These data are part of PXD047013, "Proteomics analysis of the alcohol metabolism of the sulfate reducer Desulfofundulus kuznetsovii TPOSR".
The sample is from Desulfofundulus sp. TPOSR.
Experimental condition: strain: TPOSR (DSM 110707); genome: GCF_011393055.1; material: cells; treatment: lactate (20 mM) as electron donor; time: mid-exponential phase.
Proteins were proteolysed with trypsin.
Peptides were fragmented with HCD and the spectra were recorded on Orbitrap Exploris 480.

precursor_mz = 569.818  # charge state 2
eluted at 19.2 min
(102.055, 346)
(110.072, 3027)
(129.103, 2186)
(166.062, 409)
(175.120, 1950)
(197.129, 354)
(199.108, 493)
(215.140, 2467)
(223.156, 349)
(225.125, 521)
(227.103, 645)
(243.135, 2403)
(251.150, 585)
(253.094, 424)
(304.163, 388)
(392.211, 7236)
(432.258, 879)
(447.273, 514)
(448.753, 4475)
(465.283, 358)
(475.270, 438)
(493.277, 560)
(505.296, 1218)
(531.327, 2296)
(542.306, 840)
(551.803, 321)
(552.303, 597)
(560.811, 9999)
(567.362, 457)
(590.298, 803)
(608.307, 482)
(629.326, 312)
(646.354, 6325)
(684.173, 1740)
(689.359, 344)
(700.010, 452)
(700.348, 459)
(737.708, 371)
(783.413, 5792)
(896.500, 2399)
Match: ELLHDVKER 99%
Mods: none
Theoretical neutral mass: 1137.6142 Da
Bond coverage: 8 of 8
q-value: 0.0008
Protein: Ribosome-binding factor A (rbfA, A0A1M6B4Y1)
Residues: 105-113
Measured neutral mass: 1137.621 Da
Peptide ends: one end was not made by the enzyme
Stretches of unproven order: none
Marked peaks: precursor-H2O 2+ = 560.811 | y6 2+ = 392.211 | y5 = 646.354 | y6 = 783.413 | y7 2+ = 448.753 | immonium H = 110.072 | a2 = 215.140 | b2 = 243.135 | y7 = 896.500 | y4 = 531.327 | y1 = 175.120 | y8 2+ = 505.296 | y3 = 432.258 | b5-H2O = 590.298 | internal LH = 251.150 | b4 = 493.277 | b2-H2O = 225.125 | b5 = 608.307 | b4-H2O = 475.270 | internal HD = 253.094 | y2 = 304.163 | a4 = 465.283 | internal LH-CO = 223.156 | a1 = 102.055 | b6-H2O = 689.359 | y5-NH3 = 629.326